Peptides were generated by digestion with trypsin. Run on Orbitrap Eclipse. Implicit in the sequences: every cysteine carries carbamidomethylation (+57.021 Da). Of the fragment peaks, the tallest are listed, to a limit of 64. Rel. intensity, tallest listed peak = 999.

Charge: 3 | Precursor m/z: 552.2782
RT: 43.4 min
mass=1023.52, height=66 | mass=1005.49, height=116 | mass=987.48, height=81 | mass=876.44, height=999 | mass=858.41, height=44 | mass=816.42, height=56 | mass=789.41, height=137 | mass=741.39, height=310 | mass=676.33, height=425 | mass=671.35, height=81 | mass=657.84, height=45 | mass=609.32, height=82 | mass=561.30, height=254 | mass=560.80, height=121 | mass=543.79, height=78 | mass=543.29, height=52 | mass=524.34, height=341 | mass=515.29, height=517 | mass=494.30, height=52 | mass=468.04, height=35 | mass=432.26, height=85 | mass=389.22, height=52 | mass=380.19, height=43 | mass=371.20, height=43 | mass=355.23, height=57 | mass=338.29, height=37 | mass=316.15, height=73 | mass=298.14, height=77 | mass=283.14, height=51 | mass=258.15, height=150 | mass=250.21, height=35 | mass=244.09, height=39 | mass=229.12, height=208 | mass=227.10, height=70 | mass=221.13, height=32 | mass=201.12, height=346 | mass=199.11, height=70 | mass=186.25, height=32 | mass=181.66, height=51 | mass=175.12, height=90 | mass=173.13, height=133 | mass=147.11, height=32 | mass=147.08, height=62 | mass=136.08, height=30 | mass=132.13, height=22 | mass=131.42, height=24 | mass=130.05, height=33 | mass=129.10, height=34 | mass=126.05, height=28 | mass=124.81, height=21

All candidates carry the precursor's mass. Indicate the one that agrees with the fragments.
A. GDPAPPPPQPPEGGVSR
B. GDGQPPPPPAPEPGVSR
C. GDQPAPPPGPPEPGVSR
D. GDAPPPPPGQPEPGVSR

Candidate D: GDAPPPPPGQPEPGVSR.

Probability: 99%
Assigned peaks: y1 (175.12) | b3 (244.09) | y5^2 (258.15) | int(PGQ) (283.14) | y7^2 (371.20) | int(PPGQ) (380.19) | int(PPPP) (389.22) | y5 (515.29) | int(PPPPPG) (543.29) | y11^2 (560.80) | y12^2 (609.32) | y13^2 (657.84) | y7 (741.39) | y10 (1023.52)
Probably co-isolated: VESIDESVAR, charge 2, m/z 552.78; its peaks: b2 (229.12) | b3 (316.15) | y4 (432.26) | y5 (561.30) | y6 (676.33) | y7 (789.41) | y8 (876.44) | y9 (1005.49)